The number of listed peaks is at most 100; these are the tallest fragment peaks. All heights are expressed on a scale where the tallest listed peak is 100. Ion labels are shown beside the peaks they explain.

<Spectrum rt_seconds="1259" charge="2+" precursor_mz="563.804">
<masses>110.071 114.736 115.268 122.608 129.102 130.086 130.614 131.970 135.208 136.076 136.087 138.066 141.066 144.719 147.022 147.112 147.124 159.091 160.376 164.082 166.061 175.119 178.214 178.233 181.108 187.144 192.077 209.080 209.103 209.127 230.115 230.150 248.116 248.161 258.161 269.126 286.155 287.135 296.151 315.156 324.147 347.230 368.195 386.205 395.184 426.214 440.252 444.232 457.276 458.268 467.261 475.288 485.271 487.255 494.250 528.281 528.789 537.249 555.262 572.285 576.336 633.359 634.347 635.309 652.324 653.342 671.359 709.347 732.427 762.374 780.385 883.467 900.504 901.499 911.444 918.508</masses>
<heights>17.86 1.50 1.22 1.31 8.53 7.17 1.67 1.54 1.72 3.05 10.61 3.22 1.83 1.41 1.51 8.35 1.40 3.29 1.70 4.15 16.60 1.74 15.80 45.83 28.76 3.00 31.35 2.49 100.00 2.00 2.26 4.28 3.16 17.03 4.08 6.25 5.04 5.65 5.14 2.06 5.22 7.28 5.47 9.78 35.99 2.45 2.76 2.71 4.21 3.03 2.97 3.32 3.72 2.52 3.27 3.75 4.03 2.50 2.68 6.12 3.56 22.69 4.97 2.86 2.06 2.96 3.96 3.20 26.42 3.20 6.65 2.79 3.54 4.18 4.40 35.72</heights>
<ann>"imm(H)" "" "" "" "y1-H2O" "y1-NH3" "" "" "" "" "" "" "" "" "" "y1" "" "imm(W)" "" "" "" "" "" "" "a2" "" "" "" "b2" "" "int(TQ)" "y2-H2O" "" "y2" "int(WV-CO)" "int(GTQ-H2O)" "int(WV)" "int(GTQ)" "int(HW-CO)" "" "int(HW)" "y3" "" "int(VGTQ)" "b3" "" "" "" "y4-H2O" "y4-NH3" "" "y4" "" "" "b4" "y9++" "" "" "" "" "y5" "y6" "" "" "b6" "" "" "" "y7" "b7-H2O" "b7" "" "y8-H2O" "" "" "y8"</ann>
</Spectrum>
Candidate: AHWVGTQVTK (99%)
Chemical formula: C51H79N15O14; Monoisotopic mass: 1125.5931 Da; Bond coverage: 9 of 9; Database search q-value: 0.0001; Neutral mass: 1125.593 Da; Residues whose order the peaks leave open: none

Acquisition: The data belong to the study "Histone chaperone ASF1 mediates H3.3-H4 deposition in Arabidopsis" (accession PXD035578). The sample originates from Arabidopsis thaliana. Co-immunoprecipitation of epitope-tagged ASF1 from young inflorescences; urea digestion with Lys-C and trypsin; C18 desalting; 140 min nano-LC gradient on an in-house ReproSil C18 column; Orbitrap Fusion/Lumos MS/MS. Conditions of this sample: strain: Col-0; method: IP-MS, 140 min gradient, Orbitrap. Proteolysis: trypsin. Tandem mass spectra were obtained by HCD.